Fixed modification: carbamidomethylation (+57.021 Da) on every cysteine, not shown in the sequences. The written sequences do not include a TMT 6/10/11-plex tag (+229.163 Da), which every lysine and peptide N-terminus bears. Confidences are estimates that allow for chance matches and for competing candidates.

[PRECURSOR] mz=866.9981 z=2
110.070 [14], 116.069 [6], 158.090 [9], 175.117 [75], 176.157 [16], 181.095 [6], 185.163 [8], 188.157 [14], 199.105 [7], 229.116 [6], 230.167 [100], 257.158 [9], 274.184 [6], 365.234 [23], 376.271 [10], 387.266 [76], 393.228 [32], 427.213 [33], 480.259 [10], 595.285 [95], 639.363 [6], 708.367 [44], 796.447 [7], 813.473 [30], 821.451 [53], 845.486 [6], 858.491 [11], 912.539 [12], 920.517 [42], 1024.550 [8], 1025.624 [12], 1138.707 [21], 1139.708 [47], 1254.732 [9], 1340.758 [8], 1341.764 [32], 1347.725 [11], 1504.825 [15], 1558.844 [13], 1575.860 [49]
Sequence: YSDIIVPTLDLVR [firm, 99%]
Modified residues: only the fixed ones | Monoisotopic mass: 1731.9974 Da | Precursor mass error: -9.1 ppm | Intensity explained: 73% | Organism: Nematostella vectensis | Measured neutral mass: 1731.982 Da
Peak assignments:
158.090	y1-NH3
175.117	y1
181.095	int PT-H2O
199.105	int PT
229.116	int DI
230.167	tag ion
257.158	y2-NH3
274.184	y2
365.234	a1
387.266	y3
393.228	b1
427.213	int PTLD
480.259	b2
595.285	b3
639.363	int PTLDLV
708.367	b4
796.447	y7-NH3
813.473	y7
821.451	b5
912.539	y8
920.517	b6
1025.624	y9
1138.707	y10
1340.758	y12

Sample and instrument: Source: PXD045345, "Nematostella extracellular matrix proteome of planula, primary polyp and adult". The sample comes from Nematostella vectensis. Recorded for this sample: material: decellularized mesoglea (extracellular matrix). Protein cleavage by trypsin. Data acquired on Q Exactive.